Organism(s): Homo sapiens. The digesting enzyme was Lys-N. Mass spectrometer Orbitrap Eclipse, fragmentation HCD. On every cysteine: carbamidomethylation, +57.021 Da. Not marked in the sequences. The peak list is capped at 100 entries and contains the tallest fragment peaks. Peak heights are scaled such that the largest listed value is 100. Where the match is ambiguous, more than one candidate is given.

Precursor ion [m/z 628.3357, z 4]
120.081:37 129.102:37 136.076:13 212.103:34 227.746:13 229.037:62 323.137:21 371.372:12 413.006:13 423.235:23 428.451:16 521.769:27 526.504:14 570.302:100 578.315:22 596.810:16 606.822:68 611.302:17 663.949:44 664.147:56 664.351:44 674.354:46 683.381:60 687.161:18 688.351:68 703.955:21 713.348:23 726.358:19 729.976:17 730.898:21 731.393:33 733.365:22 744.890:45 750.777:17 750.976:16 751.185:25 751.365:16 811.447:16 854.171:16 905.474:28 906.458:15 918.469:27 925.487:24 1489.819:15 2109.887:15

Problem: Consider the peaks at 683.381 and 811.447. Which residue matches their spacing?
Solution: A residue mass of 128.059, that of glutamine (Q), matches the observed gap of 128.066.

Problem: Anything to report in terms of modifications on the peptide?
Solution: No, none.

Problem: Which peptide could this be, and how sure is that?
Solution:
#1 KEAQTSFLHLGYLPNQLFRTF 99%

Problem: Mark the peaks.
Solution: 120.081: immonium F | 136.076: immonium Y | 212.103: internal PN | 423.235: y3 | 521.769: b9^2 | 570.302: y4 | 578.315: b10^2 | 606.822: b11^2 | 683.381: y5 | 688.351: b12^2 | 744.890: b13^2 | 811.447: y6 | 905.474: b8 | 925.487: y7